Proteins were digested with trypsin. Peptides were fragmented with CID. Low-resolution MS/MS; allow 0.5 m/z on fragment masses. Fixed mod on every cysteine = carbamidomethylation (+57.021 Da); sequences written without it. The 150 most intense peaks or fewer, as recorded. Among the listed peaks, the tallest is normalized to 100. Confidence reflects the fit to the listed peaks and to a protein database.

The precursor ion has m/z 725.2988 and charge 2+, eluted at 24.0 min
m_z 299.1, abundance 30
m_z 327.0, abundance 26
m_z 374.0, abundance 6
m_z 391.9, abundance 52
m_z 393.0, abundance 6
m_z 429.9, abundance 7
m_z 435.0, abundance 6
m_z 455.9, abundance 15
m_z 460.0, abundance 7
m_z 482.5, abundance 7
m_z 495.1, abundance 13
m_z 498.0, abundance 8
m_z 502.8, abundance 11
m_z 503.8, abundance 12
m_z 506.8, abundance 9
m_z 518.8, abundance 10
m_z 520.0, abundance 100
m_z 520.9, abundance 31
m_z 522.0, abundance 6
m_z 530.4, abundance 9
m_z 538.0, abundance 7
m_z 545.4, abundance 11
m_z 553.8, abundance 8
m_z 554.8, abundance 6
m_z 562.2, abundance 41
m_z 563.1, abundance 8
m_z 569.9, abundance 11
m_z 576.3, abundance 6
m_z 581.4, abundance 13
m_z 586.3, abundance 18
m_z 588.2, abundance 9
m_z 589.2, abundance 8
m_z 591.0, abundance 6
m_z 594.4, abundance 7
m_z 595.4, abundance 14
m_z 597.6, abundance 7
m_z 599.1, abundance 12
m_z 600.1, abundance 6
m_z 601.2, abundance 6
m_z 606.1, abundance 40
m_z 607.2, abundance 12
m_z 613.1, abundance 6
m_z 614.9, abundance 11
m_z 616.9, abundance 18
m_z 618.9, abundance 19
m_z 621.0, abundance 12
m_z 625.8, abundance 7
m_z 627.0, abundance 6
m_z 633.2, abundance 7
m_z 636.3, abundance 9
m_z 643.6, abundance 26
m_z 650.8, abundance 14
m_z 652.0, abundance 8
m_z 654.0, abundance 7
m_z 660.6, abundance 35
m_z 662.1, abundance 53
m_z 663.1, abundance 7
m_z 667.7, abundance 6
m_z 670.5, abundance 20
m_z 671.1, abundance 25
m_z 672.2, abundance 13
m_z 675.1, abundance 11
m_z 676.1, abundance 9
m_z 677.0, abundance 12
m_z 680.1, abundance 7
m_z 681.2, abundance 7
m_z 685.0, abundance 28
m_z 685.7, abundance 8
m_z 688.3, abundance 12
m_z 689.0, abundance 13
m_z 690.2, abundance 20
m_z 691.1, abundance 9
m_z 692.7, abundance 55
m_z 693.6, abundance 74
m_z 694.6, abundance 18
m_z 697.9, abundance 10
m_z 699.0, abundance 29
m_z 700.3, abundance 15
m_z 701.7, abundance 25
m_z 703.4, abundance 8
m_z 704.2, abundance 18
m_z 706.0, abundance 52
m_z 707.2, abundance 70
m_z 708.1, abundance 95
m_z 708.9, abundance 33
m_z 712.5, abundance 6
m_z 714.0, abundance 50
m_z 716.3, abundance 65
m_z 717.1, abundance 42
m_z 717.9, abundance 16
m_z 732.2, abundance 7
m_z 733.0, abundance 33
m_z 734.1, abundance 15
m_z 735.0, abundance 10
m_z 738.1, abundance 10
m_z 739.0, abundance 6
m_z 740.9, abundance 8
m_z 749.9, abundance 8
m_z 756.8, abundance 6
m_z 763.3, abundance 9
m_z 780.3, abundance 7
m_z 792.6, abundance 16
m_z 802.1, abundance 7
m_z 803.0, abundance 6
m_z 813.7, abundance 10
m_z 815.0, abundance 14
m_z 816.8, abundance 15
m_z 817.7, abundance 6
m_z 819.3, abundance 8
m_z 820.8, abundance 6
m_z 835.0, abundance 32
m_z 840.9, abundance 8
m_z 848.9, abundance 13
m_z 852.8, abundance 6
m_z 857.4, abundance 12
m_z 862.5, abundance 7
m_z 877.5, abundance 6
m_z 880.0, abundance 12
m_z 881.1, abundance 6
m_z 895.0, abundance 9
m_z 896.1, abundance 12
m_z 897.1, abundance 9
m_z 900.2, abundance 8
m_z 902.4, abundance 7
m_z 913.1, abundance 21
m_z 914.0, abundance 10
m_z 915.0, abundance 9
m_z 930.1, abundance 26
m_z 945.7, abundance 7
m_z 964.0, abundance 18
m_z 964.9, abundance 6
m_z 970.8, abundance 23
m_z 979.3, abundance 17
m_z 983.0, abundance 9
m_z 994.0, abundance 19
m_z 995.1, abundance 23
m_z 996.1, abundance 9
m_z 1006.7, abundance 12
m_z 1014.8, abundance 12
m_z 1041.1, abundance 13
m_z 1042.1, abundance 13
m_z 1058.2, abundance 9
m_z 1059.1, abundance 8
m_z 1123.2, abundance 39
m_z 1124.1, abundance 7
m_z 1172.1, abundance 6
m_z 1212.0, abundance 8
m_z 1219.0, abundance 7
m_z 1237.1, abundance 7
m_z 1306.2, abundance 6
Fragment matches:
y3 +CGR 391.9
y4 +Q 520.0
y5 +V 618.9
y6 +N 733.0
y7 +M[+15.9949] 880.0
y8 +N 994.0
y9 +E 1123.2
y9(2+) 562.2
b2 +YY 327.0
b3 +E 455.9
b4 +N 569.9
b7 +M[+15.9949]NV 930.1
b8 +Q 1058.2
b5-H2O 699.0
b7-NH3 913.1
b8-NH3 1041.1
a2 299.1
p-H2O(2+) 716.3
y3 13C 393.0
y4 13C 520.9
y6 13C 734.1
y7 13C 881.1
b7-NH3 13C 914.0
y9 13C 1124.1
Proposed sequence: YYENM[+15.9949]NVQCGR
Certainty: almost certain, 99%
Modified residues: oxidation on M5
Molecular formula: C59H88N18O21S2
Mass error: +1.2 ppm
Intensity explained: 26%
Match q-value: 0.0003
Observed mass: 1448.583 Da